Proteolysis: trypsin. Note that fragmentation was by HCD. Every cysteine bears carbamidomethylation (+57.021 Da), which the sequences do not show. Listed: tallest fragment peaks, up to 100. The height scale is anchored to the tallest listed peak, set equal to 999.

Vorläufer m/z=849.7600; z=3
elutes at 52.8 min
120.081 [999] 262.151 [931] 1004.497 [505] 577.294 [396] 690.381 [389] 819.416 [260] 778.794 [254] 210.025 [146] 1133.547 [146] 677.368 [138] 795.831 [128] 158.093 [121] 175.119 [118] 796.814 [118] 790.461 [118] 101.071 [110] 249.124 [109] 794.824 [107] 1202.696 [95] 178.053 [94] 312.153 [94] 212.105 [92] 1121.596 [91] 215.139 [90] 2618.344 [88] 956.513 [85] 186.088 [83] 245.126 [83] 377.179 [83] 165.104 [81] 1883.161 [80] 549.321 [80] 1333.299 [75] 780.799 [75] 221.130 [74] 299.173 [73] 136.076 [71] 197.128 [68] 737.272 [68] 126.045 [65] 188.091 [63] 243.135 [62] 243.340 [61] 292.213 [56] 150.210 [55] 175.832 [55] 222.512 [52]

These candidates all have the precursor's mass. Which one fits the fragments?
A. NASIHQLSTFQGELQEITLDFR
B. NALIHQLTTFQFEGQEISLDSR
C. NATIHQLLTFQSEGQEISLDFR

B (NALIHQLTTFQFEGQEISLDSR).

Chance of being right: 0.90
Peak identities:
y1: 175.119
y2: 262.151
y3: 377.179
y5: 577.294
y6: 690.381
y7: 819.416
y9: 1004.497
y10: 1133.547
b2: 186.088
b3: 299.173
b5: 549.321
b6: 677.368
b7: 790.461
y2-NH3: 245.126
b10-H2O: 1121.596
a2: 158.093
int. LT-H2O: 197.128
int. LT: 215.139
int. TF-CO: 221.130
int. EI: 243.135
int. TF: 249.124
imm. Q: 101.071
imm. F: 120.081